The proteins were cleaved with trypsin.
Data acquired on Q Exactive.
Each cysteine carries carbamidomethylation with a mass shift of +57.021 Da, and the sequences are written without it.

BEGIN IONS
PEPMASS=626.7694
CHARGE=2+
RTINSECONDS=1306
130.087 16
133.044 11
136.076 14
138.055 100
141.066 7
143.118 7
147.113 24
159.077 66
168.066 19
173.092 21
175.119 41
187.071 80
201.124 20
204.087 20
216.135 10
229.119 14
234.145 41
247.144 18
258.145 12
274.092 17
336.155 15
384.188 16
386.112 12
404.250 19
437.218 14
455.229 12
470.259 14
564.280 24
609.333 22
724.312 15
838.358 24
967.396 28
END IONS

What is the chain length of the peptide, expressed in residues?
11 amino acid residues.

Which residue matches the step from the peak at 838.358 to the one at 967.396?
The peaks are 129.038 apart, matching glutamate (E) with residue mass 129.043.

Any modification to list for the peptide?
No.

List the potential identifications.
  DAVENCCGISK | 0.99

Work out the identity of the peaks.
- 130.087: y1-NH3
- 133.044: imm. C(cam)
- 147.113: y1
- 159.077: a2
- 187.071: b2
- 201.124: internal-IS
- 216.135: y2-H2O
- 229.119: internal-VE
- 234.145: y2
- 258.145: a3
- 404.250: y4
- 564.280: y5
- 724.312: y6
- 838.358: y7
- 967.396: y8

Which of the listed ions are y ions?
y1, y2, y4, y5, y6, y7 and y8.

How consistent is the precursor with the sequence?
The m/z should be 626.7685 in theory, so the error is +1.5 ppm.